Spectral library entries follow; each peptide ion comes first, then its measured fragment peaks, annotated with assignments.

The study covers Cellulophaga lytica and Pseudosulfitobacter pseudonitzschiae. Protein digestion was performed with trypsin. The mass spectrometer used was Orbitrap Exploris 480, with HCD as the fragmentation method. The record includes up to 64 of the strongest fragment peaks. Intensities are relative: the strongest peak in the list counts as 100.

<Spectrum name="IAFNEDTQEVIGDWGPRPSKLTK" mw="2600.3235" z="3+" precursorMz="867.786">
<ms2>
  <peak productMz="120.0809" int="100" label="immonium F"/>
  <peak productMz="147.1127" int="11" label="y1"/>
  <peak productMz="157.1337" int="47" label="a2"/>
  <peak productMz="185.1288" int="67" label="b2"/>
  <peak productMz="191.1182" int="10"/>
  <peak productMz="215.1397" int="10" label="internal LT"/>
  <peak productMz="244.0926" int="14" label="internal NE"/>
  <peak productMz="248.1609" int="10" label="y2"/>
  <peak productMz="262.1188" int="33" label="internal FN"/>
  <peak productMz="288.1381" int="16"/>
  <peak productMz="298.1764" int="17"/>
  <peak productMz="332.1981" int="16" label="b3"/>
  <peak productMz="391.1618" int="16" label="internal FNE"/>
  <peak productMz="397.2093" int="11"/>
  <peak productMz="506.1915" int="12" label="internal FNED"/>
  <peak productMz="544.2788" int="11"/>
  <peak productMz="575.2828" int="11" label="b5"/>
  <peak productMz="585.3439" int="44" label="y10^2"/>
  <peak productMz="617.3053" int="19"/>
  <peak productMz="671.3685" int="62" label="y12^2"/>
  <peak productMz="673.3058" int="11"/>
  <peak productMz="727.9097" int="55" label="y13^2"/>
  <peak productMz="751.8533" int="11"/>
  <peak productMz="777.4459" int="52" label="y14^2"/>
  <peak productMz="800.7390" int="12"/>
  <peak productMz="806.7426" int="17"/>
  <peak productMz="832.9575" int="10" label="y15-18^2"/>
  <peak productMz="841.9651" int="60" label="y15^2"/>
  <peak productMz="859.4043" int="17"/>
  <peak productMz="896.9853" int="10" label="y16-18^2"/>
  <peak productMz="897.4836" int="26" label="y16-17^2"/>
  <peak productMz="905.9968" int="42" label="y16^2"/>
  <peak productMz="946.4278" int="29"/>
  <peak productMz="947.4489" int="10"/>
  <peak productMz="948.0164" int="10"/>
  <peak productMz="956.5196" int="76" label="y17^2"/>
  <peak productMz="983.6068" int="14" label="y9"/>
  <peak productMz="1005.0297" int="13" label="y18-18^2"/>
  <peak productMz="1005.5216" int="24" label="y18-17^2"/>
  <peak productMz="1014.0349" int="96" label="y18^2"/>
  <peak productMz="1015.5177" int="11"/>
  <peak productMz="1017.4656" int="21"/>
  <peak productMz="1030.4940" int="16"/>
  <peak productMz="1069.5613" int="17"/>
  <peak productMz="1070.0481" int="21" label="y19-17^2"/>
  <peak productMz="1078.5626" int="60" label="y19^2"/>
  <peak productMz="1101.5283" int="42"/>
  <peak productMz="1118.5209" int="36"/>
  <peak productMz="1127.0721" int="23" label="y20-17^2"/>
  <peak productMz="1135.5817" int="80" label="y20^2"/>
  <peak productMz="1141.0581" int="10"/>
  <peak productMz="1169.6787" int="36" label="y10"/>
  <peak productMz="1200.6018" int="34" label="y21-17^2"/>
  <peak productMz="1209.1058" int="57" label="y21^2"/>
  <peak productMz="1236.1152" int="10" label="y22-17^2"/>
  <peak productMz="1244.6313" int="24" label="y22^2"/>
  <peak productMz="1245.1305" int="46" label="y22^2+i"/>
  <peak productMz="1247.5554" int="21"/>
  <peak productMz="1301.6454" int="19"/>
  <peak productMz="1341.7294" int="28" label="y12"/>
  <peak productMz="1348.6150" int="28"/>
  <peak productMz="1419.6445" int="12"/>
  <peak productMz="1448.7173" int="19"/>
  <peak productMz="1454.8196" int="14" label="y13"/>
</ms2>
</Spectrum>
ID confidence: 0.99

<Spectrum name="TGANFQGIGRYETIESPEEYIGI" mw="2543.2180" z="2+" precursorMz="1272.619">
<ms2>
  <peak productMz="227.1023" int="31" label="internal PE"/>
  <peak productMz="249.1596" int="20" label="internal YI-28"/>
  <peak productMz="272.1713" int="8"/>
  <peak productMz="277.1549" int="15" label="internal YI"/>
  <peak productMz="293.1138" int="11" label="internal YE"/>
  <peak productMz="302.2082" int="10" label="y3"/>
  <peak productMz="314.1344" int="11" label="internal ESP"/>
  <peak productMz="328.1517" int="8"/>
  <peak productMz="344.1557" int="15" label="b4"/>
  <peak productMz="356.1456" int="100" label="internal PEE"/>
  <peak productMz="425.1629" int="11"/>
  <peak productMz="443.1770" int="40" label="internal ESPE"/>
  <peak productMz="465.2723" int="11" label="y4"/>
  <peak productMz="474.2009" int="9" label="b5-17"/>
  <peak productMz="491.2203" int="36" label="b5"/>
  <peak productMz="519.2092" int="71" label="internal PEEY"/>
  <peak productMz="554.2088" int="12"/>
  <peak productMz="572.2159" int="17"/>
  <peak productMz="578.2440" int="11"/>
  <peak productMz="602.2535" int="14" label="b6-17"/>
  <peak productMz="604.3001" int="15"/>
  <peak productMz="606.2395" int="35"/>
  <peak productMz="619.2853" int="12" label="b6"/>
  <peak productMz="632.2938" int="29" label="internal PEEYI"/>
  <peak productMz="643.3424" int="8"/>
  <peak productMz="689.3181" int="15" label="internal PEEYIG"/>
  <peak productMz="691.3293" int="10"/>
  <peak productMz="698.8395" int="8"/>
  <peak productMz="717.2761" int="9"/>
  <peak productMz="719.3309" int="17"/>
  <peak productMz="735.2805" int="19"/>
  <peak productMz="772.3677" int="11" label="b8-17"/>
  <peak productMz="789.3924" int="10" label="b8"/>
  <peak productMz="819.4065" int="14" label="b15^2"/>
  <peak productMz="819.8967" int="12"/>
  <peak productMz="820.4096" int="49" label="y7"/>
  <peak productMz="848.3638" int="19"/>
  <peak productMz="849.3955" int="9"/>
  <peak productMz="853.9164" int="13" label="b16-18^2"/>
  <peak productMz="854.4069" int="13" label="b16-17^2"/>
  <peak productMz="862.9169" int="19" label="b16^2"/>
  <peak productMz="907.4372" int="18" label="y8"/>
  <peak productMz="908.4519" int="9"/>
  <peak productMz="975.9640" int="17" label="b18^2"/>
  <peak productMz="1002.5170" int="15" label="b10"/>
  <peak productMz="1026.9886" int="8"/>
  <peak productMz="1031.4867" int="17" label="b19-18^2"/>
  <peak productMz="1040.4886" int="35" label="b19^2"/>
  <peak productMz="1113.0183" int="13" label="b20-18^2"/>
  <peak productMz="1122.0195" int="23" label="b20^2"/>
  <peak productMz="1165.5732" int="12" label="b11"/>
  <peak productMz="1264.1130" int="9" label="p-17^2"/>
  <peak productMz="1294.6139" int="39" label="b12"/>
  <peak productMz="1395.6678" int="26" label="b13"/>
  <peak productMz="1480.7493" int="16" label="a14"/>
  <peak productMz="1508.7495" int="58" label="b14"/>
  <peak productMz="1515.7233" int="8"/>
  <peak productMz="1637.8002" int="61" label="b15"/>
  <peak productMz="1639.8151" int="10"/>
  <peak productMz="1706.8187" int="10" label="b16-18"/>
  <peak productMz="1724.8383" int="59" label="b16"/>
  <peak productMz="1725.8154" int="57"/>
  <peak productMz="1726.7546" int="14"/>
  <peak productMz="1756.8496" int="9"/>
</ms2>
</Spectrum>
ID confidence: 0.99

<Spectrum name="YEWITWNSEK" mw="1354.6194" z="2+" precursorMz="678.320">
<ms2>
  <peak productMz="102.0555" int="3" label="immonium E"/>
  <peak productMz="117.6216" int="3"/>
  <peak productMz="129.1020" int="5" label="y1-18"/>
  <peak productMz="136.0757" int="31" label="immonium Y"/>
  <peak productMz="141.0661" int="6"/>
  <peak productMz="147.1135" int="4" label="y1"/>
  <peak productMz="157.1345" int="3"/>
  <peak productMz="158.0926" int="34"/>
  <peak productMz="159.0919" int="29" label="immonium W"/>
  <peak productMz="175.1198" int="3"/>
  <peak productMz="186.0874" int="43"/>
  <peak productMz="199.1811" int="4"/>
  <peak productMz="202.0853" int="5"/>
  <peak productMz="229.1194" int="4"/>
  <peak productMz="232.1407" int="16"/>
  <peak productMz="240.1353" int="4"/>
  <peak productMz="265.1185" int="24" label="a2"/>
  <peak productMz="271.1792" int="3"/>
  <peak productMz="272.1761" int="10"/>
  <peak productMz="281.1618" int="4"/>
  <peak productMz="282.1457" int="6"/>
  <peak productMz="293.1133" int="22" label="b2"/>
  <peak productMz="299.1714" int="30"/>
  <peak productMz="300.1686" int="4"/>
  <peak productMz="343.1632" int="2"/>
  <peak productMz="345.2253" int="9"/>
  <peak productMz="363.1884" int="4" label="y3"/>
  <peak productMz="397.1687" int="3"/>
  <peak productMz="401.2180" int="3" label="internal WIT"/>
  <peak productMz="414.1975" int="7"/>
  <peak productMz="416.2606" int="11"/>
  <peak productMz="471.3046" int="3"/>
  <peak productMz="477.2315" int="10" label="y4"/>
  <peak productMz="479.1917" int="8" label="b3"/>
  <peak productMz="511.2275" int="3"/>
  <peak productMz="530.3055" int="29"/>
  <peak productMz="580.2413" int="4"/>
  <peak productMz="585.3442" int="6"/>
  <peak productMz="598.2491" int="3"/>
  <peak productMz="615.2719" int="3"/>
  <peak productMz="618.3264" int="3"/>
  <peak productMz="626.3567" int="3"/>
  <peak productMz="643.3889" int="54"/>
  <peak productMz="663.3096" int="12" label="y5"/>
  <peak productMz="671.3668" int="11"/>
  <peak productMz="727.9097" int="12"/>
  <peak productMz="742.4576" int="32"/>
  <peak productMz="764.3591" int="37" label="y6"/>
  <peak productMz="777.4462" int="5"/>
  <peak productMz="829.4899" int="32"/>
  <peak productMz="841.9697" int="4"/>
  <peak productMz="877.4410" int="21" label="y7"/>
  <peak productMz="926.5126" int="6"/>
  <peak productMz="943.5334" int="43"/>
  <peak productMz="1040.5477" int="5"/>
  <peak productMz="1041.5363" int="15"/>
  <peak productMz="1058.5605" int="100"/>
  <peak productMz="1063.5238" int="23" label="y8"/>
  <peak productMz="1068.5514" int="2"/>
  <peak productMz="1069.5333" int="3"/>
  <peak productMz="1154.6281" int="6"/>
  <peak productMz="1171.6449" int="34"/>
  <peak productMz="1192.5714" int="4" label="y9"/>
  <peak productMz="1252.6648" int="4"/>
</ms2>
</Spectrum>
ID confidence: 0.99

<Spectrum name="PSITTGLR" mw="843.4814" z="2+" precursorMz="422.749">
<ms2>
  <peak productMz="116.0708" int="1"/>
  <peak productMz="129.1025" int="1"/>
  <peak productMz="157.0971" int="17" label="a2"/>
  <peak productMz="158.0905" int="1" label="y1-17"/>
  <peak productMz="167.0815" int="9" label="b2-18"/>
  <peak productMz="173.1287" int="2"/>
  <peak productMz="175.1190" int="5" label="y1"/>
  <peak productMz="185.0921" int="27" label="b2"/>
  <peak productMz="280.1657" int="6" label="b3-18"/>
  <peak productMz="293.0761" int="1"/>
  <peak productMz="298.1762" int="3" label="b3"/>
  <peak productMz="328.1978" int="2" label="y3-17"/>
  <peak productMz="345.2243" int="5" label="y3"/>
  <peak productMz="381.2131" int="1" label="b4-18"/>
  <peak productMz="399.2245" int="2" label="b4"/>
  <peak productMz="413.7428" int="2" label="p-18^2"/>
  <peak productMz="429.2462" int="2" label="y4-17"/>
  <peak productMz="446.2727" int="13" label="y4"/>
  <peak productMz="503.2939" int="2"/>
  <peak productMz="529.3086" int="1" label="y5-18"/>
  <peak productMz="530.2964" int="2" label="y5-17"/>
  <peak productMz="547.3199" int="56" label="y5"/>
  <peak productMz="642.3919" int="2" label="y6-18"/>
  <peak productMz="660.4042" int="49" label="y6"/>
  <peak productMz="703.4095" int="1"/>
  <peak productMz="729.4265" int="7" label="y7-18"/>
  <peak productMz="747.4360" int="100" label="y7"/>
  <peak productMz="757.4207" int="5"/>
</ms2>
</Spectrum>
ID confidence: 0.99

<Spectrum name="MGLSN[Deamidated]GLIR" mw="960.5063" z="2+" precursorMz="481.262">
<ms2>
  <peak productMz="104.0529" int="38" label="immonium M"/>
  <peak productMz="116.0537" int="1"/>
  <peak productMz="120.0813" int="2"/>
  <peak productMz="143.1177" int="4" label="internal GL-28"/>
  <peak productMz="144.0483" int="1"/>
  <peak productMz="161.0742" int="6" label="a2"/>
  <peak productMz="171.1125" int="3" label="internal GL"/>
  <peak productMz="173.1283" int="4" label="internal LS-28"/>
  <peak productMz="175.1192" int="8" label="y1"/>
  <peak productMz="189.0693" int="34" label="b2"/>
  <peak productMz="201.1236" int="4" label="internal LS"/>
  <peak productMz="257.1327" int="1"/>
  <peak productMz="258.1439" int="3" label="internal GLS"/>
  <peak productMz="271.1779" int="2" label="y2-17"/>
  <peak productMz="274.1579" int="1" label="a3"/>
  <peak productMz="288.2033" int="2" label="y2"/>
  <peak productMz="302.1530" int="12" label="b3"/>
  <peak productMz="330.6895" int="1" label="y6^2"/>
  <peak productMz="361.1910" int="1" label="a4"/>
  <peak productMz="371.1772" int="1" label="b4-18"/>
  <peak productMz="373.1741" int="1" label="internal GLSN[Deamidated]"/>
  <peak productMz="387.2315" int="1" label="y7^2"/>
  <peak productMz="389.1871" int="2" label="b4"/>
  <peak productMz="401.2870" int="1" label="y3"/>
  <peak productMz="406.7341" int="3" label="y8-18^2"/>
  <peak productMz="457.2568" int="3"/>
  <peak productMz="458.3089" int="32" label="y4"/>
  <peak productMz="458.3918" int="1"/>
  <peak productMz="472.2548" int="2" label="p-18^2"/>
  <peak productMz="472.7475" int="3" label="p-17^2"/>
  <peak productMz="527.3304" int="2"/>
  <peak productMz="555.3223" int="2"/>
  <peak productMz="556.3139" int="3" label="y5-17"/>
  <peak productMz="573.3356" int="38" label="y5"/>
  <peak productMz="642.3572" int="3" label="y6-18"/>
  <peak productMz="643.3459" int="3" label="y6-17"/>
  <peak productMz="660.3675" int="100" label="y6"/>
  <peak productMz="670.3500" int="1"/>
  <peak productMz="755.4374" int="1" label="y7-18"/>
  <peak productMz="760.3877" int="1"/>
  <peak productMz="773.4515" int="21" label="y7"/>
  <peak productMz="812.4661" int="4" label="y8-18"/>
  <peak productMz="830.4734" int="75" label="y8"/>
  <peak productMz="840.4576" int="2"/>
</ms2>
</Spectrum>
ID confidence: 0.99

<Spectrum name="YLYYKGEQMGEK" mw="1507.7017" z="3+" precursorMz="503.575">
<ms2>
  <peak productMz="102.0553" int="6" label="immonium E"/>
  <peak productMz="104.0530" int="3" label="immonium M"/>
  <peak productMz="110.0712" int="19"/>
  <peak productMz="120.0809" int="5"/>
  <peak productMz="129.1023" int="52" label="y1-18"/>
  <peak productMz="130.0863" int="17" label="y1-17"/>
  <peak productMz="136.0757" int="100" label="immonium Y"/>
  <peak productMz="147.1129" int="26" label="y1"/>
  <peak productMz="157.1332" int="4"/>
  <peak productMz="169.1332" int="5"/>
  <peak productMz="185.1288" int="4"/>
  <peak productMz="207.1126" int="6"/>
  <peak productMz="217.1369" int="6"/>
  <peak productMz="226.1190" int="3"/>
  <peak productMz="235.1084" int="3"/>
  <peak productMz="239.1140" int="7"/>
  <peak productMz="244.1291" int="5"/>
  <peak productMz="249.1596" int="29" label="a2"/>
  <peak productMz="260.1971" int="11"/>
  <peak productMz="277.1545" int="7" label="b2"/>
  <peak productMz="292.1667" int="5" label="internal YK"/>
  <peak productMz="299.1392" int="13"/>
  <peak productMz="310.1757" int="6"/>
  <peak productMz="333.1765" int="5" label="y3"/>
  <peak productMz="409.2469" int="4"/>
  <peak productMz="419.7191" int="8"/>
  <peak productMz="453.7223" int="14" label="y8^2"/>
  <peak productMz="455.2365" int="6"/>
  <peak productMz="464.2160" int="4" label="y4"/>
  <peak productMz="469.2187" int="15"/>
  <peak productMz="487.2288" int="17"/>
  <peak productMz="497.5924" int="5"/>
  <peak productMz="529.2602" int="6"/>
  <peak productMz="535.2526" int="10" label="y9^2"/>
  <peak productMz="572.3160" int="3"/>
  <peak productMz="582.3004" int="11"/>
  <peak productMz="600.3107" int="15"/>
  <peak productMz="616.7844" int="16" label="y10^2"/>
  <peak productMz="652.3677" int="7"/>
  <peak productMz="653.3544" int="4"/>
  <peak productMz="673.3256" int="5" label="y11^2"/>
  <peak productMz="692.3242" int="4"/>
  <peak productMz="718.3522" int="3"/>
  <peak productMz="745.4036" int="3"/>
  <peak productMz="746.3452" int="14"/>
  <peak productMz="747.3516" int="17"/>
  <peak productMz="754.4166" int="3"/>
  <peak productMz="755.4184" int="4"/>
  <peak productMz="771.4377" int="6"/>
  <peak productMz="772.4359" int="8"/>
  <peak productMz="778.3414" int="22" label="y7"/>
  <peak productMz="781.4031" int="3"/>
  <peak productMz="819.9467" int="4"/>
  <peak productMz="820.4350" int="3"/>
  <peak productMz="822.3882" int="4"/>
  <peak productMz="832.4410" int="4"/>
  <peak productMz="838.4323" int="19"/>
  <peak productMz="842.4772" int="6"/>
  <peak productMz="843.4783" int="9"/>
  <peak productMz="859.4306" int="4"/>
  <peak productMz="860.4386" int="9"/>
  <peak productMz="906.4365" int="17" label="y8"/>
  <peak productMz="909.4688" int="13"/>
  <peak productMz="1069.4998" int="6" label="y9"/>
</ms2>
</Spectrum>
ID confidence: 0.99